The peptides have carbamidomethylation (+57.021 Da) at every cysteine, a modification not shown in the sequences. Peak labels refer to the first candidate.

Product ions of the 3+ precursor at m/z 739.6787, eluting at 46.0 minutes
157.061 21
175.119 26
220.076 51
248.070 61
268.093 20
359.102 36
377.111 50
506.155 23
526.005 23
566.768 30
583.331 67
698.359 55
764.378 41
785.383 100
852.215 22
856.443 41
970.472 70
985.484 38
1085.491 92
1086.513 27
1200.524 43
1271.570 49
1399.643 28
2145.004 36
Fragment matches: 175.119 [y1], 583.331 [y5], 698.359 [y6], 785.383 [y7], 970.472 [y9], 1085.491 [y10], 1200.524 [y11], 1271.570 [y12], 1399.643 [y13], 764.378 [y14(2+)], 856.443 [y16(2+)], 985.484 [y18(2+)], 248.070 [b2], 377.111 [b3], 506.155 [b4], 566.768 [b10(2+)], 359.102 [b3-H2O], 220.076 [a2]
Candidate sequences:
#1 CSEEALKKAN(deam)DGQSDLSHAR, 99%
Elemental formula: C88H145N29O36S | Precursor mass error: +0.7 ppm | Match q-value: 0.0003 | Observed mass: 2216.014 Da | Order not fixed by the main ion series: C1-S2, A5-L6, G12-Q13, L16-A19

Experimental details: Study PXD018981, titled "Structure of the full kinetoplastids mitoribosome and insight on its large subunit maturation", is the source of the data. The study's record names Leishmania tarentolae and Trypanosoma cruzi cruzi. The sample was digested using trypsin. The instrument was Q Exactive.